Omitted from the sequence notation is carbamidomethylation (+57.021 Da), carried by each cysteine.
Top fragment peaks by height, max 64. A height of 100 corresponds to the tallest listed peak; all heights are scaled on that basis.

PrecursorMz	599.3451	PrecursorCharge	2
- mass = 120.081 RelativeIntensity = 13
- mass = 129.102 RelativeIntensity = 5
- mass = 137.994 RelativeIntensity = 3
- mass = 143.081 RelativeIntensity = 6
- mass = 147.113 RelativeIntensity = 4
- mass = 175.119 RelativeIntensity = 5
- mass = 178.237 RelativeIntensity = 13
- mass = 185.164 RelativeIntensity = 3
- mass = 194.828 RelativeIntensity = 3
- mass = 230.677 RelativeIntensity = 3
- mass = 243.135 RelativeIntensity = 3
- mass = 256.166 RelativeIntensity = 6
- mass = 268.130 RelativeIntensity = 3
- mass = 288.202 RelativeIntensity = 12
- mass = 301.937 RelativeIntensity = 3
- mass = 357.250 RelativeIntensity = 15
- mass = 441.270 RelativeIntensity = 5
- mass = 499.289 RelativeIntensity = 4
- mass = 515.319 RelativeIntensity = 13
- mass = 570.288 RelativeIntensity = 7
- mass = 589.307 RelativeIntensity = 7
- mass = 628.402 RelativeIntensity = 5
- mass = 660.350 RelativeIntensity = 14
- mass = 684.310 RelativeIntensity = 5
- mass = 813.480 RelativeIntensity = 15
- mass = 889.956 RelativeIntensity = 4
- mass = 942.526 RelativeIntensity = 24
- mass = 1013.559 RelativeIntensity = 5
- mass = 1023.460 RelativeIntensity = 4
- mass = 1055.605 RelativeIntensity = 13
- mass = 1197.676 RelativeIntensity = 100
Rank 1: [+43.0058]-VIENALGTPIK
Assignment confidence: highly likely
Modifications: carbamylation on the N-terminus
Monoisotopic mass: 1196.6765 Da
Error: -0.7 ppm
Measured neutral mass: 1196.676 Da
Fragment matches: y1 147.113 | y3 357.250 | y5 515.319 | y6 628.402 | y8 813.480 | y9 942.526 | y10 1055.605 | b1 143.081 | b2 256.166 | b5 570.288 | y1-H2O 129.102 | y4-NH3 441.270 | precursor 1197.676

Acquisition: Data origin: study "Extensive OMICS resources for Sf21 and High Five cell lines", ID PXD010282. Species in the dataset: Spodoptera frugiperda and Trichoplusia ni. Recorded for this sample: strain: High Five; material: cells; extract: tryptic peptides, high pH reversed-phase prefractionated; method: MaxQuant Andromeda peak list, HCD FTMS. The enzyme used for digestion was trypsin. Charge deconvolution was applied to those fragments whose charge was readable.